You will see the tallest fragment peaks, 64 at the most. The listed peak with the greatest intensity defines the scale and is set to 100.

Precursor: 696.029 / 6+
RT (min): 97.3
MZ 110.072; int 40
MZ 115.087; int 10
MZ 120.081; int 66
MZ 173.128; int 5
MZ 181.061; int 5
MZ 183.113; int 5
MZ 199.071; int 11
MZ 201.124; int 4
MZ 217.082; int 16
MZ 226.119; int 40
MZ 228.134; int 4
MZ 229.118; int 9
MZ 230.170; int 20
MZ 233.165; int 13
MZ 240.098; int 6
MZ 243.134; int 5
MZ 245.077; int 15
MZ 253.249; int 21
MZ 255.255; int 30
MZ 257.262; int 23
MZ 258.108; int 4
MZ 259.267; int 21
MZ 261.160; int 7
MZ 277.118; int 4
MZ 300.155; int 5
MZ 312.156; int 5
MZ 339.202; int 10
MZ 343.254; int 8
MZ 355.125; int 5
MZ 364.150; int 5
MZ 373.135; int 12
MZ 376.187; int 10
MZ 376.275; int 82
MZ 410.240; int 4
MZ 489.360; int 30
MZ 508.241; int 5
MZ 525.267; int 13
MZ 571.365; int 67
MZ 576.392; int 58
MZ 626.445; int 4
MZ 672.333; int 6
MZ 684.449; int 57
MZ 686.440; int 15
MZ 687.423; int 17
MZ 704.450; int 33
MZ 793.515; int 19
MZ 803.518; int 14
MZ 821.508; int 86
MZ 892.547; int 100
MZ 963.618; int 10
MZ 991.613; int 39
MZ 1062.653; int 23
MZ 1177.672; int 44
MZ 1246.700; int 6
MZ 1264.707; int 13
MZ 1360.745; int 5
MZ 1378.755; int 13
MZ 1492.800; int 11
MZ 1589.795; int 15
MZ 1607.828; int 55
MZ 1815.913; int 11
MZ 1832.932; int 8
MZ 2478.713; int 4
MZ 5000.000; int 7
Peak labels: y1 +K(+229.16) (376.275); y2 +I (489.360); y3 +S (576.392); y4 +Q (704.450); y5 +V (803.518); b1 +(+229.16)-L (343.254); y4-18 (686.440); y4-17 (687.423); b10-17 (1246.700); b11-17 (1360.745); int(LAD) (300.155); int(PQL) (339.202); int(DEQ-18) (355.125); int(SEF) (364.150); int(DEQ) (373.135); int(DFI) (376.187); int(PQLA) (410.240); int(PQLAD) (525.267); int(PQLADF) (672.333); H immonium (110.072); F immonium (120.081); whole tag (230.170)
ID: (+229.16)-LLNLHAVADSNNDPQLADFIESEFLDEQVQSIK(+229.16) (0.60)
Precursor neutral mass: 4170.130 Da

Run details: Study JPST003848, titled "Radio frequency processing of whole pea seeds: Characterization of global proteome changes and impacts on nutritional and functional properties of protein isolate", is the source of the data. This one is from Lathyrus oleraceus subsp. oleraceus. Conditions of this sample: material: seed protein isolate. The protease used was trypsin. Instrument = Q Exactive.